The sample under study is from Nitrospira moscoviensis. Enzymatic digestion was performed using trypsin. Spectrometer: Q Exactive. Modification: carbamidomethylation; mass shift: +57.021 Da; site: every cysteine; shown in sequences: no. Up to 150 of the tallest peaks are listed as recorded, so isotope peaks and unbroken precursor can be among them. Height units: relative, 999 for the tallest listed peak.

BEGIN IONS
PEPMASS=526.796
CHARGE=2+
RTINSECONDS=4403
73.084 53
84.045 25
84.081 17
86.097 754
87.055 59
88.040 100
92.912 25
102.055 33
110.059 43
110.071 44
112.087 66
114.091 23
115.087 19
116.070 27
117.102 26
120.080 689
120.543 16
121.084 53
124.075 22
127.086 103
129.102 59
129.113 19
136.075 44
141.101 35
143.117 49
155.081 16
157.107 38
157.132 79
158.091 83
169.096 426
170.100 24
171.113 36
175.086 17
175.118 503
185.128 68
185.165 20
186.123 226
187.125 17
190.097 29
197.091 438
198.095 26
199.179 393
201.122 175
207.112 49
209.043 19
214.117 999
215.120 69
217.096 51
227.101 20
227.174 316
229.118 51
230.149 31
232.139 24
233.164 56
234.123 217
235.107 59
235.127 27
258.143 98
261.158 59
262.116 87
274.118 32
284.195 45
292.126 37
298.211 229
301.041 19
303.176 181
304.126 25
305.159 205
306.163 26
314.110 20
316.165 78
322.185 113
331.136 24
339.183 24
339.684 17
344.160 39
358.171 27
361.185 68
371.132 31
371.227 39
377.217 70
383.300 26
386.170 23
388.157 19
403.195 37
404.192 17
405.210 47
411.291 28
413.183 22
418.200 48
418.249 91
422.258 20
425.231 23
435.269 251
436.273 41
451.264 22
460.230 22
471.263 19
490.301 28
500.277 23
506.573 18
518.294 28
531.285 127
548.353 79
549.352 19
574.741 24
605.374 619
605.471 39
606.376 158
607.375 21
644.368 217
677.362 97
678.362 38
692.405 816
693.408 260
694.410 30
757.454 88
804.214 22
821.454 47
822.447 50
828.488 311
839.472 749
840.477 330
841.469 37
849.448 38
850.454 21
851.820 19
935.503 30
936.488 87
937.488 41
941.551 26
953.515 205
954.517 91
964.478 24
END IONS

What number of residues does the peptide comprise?
It has 9 residues.

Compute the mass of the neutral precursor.
1051.577 Da, calculated as (m/z − 1.00728) × 2.

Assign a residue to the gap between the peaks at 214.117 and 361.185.
Difference 147.068, in line with phenylalanine (F) (residue mass 147.068).

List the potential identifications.
VNFSGILFR
Probability: 99%

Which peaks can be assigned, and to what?
175.118: y1; 322.185: y2; 435.269: y3; 548.353: y4; 605.374: y5; 692.405: y6; 839.472: y7; 953.515: y8; 214.117: b2; 361.185: b3; 157.107: y1-H2O; 158.091: y1-NH3; 305.159: y2-NH3; 822.447: y7-NH3; 935.503: y8-H2O; 936.488: y8-NH3; 197.091: b2-NH3; 344.160: b3-NH3; 186.123: a2; 143.117: GI-CO internal; 171.113: GI internal; 199.179: IL-CO internal; 207.112: FS-CO internal; 217.096: FS-H2O internal; 227.174: IL internal; 233.164: LF-CO internal; 234.123: NF-CO internal; 235.107: FS internal; 258.143: SGI internal; 261.158: LF internal; 262.116: NF internal; 274.118: FSG-H2O internal; 284.195: GIL internal; 292.126: FSG internal; 371.227: SGIL internal; 405.210: FSGI internal; 86.097: Imm-L/I; 87.055: Imm-N; 112.087: Imm-R-NH3; 120.080: Imm-F; 129.113: Imm-R; 121.084: Imm-F iso1; 187.125: a2 iso1; 198.095: b2-NH3 iso1; 215.120: b2 iso1; 235.127: NF-CO internal iso1; 306.163: y2-NH3 iso1; 436.273: y3 iso1; 549.352: y4 iso1; 606.376: y5 iso1; 607.375: y5 iso2; 693.408: y6 iso1; 694.410: y6 iso2; 840.477: y7 iso1; 937.488: y8-NH3 iso1; 954.517: y8 iso1

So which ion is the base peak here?
m/z 214.117, ion b2, the first 2 residues (VN), charge 1+.

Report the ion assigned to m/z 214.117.
m/z 214.117 is assigned as b2, that is, the first 2 residues (VN), charge 1+.